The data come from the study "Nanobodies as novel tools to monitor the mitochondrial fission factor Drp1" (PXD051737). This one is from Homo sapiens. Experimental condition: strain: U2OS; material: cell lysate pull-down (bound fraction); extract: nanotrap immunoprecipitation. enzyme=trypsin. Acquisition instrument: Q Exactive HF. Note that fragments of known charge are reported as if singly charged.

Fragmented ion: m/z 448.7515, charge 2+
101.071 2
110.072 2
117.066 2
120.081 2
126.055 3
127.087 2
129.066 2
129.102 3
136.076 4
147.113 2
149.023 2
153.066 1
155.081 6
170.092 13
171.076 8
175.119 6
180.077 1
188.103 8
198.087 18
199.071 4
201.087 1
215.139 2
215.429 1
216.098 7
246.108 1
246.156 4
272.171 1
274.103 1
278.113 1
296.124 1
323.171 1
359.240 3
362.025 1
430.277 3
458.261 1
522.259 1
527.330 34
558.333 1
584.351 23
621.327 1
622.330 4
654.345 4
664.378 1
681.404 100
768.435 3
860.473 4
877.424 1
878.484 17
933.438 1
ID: QSPGPALAR
Confidence: 0.99
PTMs: none
Chemical formula: C38H65N13O12
Calculated monoisotopic mass: 895.4876 Da
Error: +1.0 ppm
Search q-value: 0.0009
Protein: Forkhead box protein K1 (FOXK1, P85037)
Precursor neutral mass: 895.488 Da
Peak identities:
681.404 → y7
527.330 → y5
584.351 → y6
198.087 → b2-H2O
188.103 → a2
216.098 → b2
155.081 → PG internal
175.119 → y1
199.071 → b2-NH3
246.156 → y2
768.435 → y8
430.277 → y4
359.240 → y3
101.071 → a1
127.087 → PG-CO internal
323.171 → PGPA internal
296.124 → b3-NH3
664.378 → y7-NH3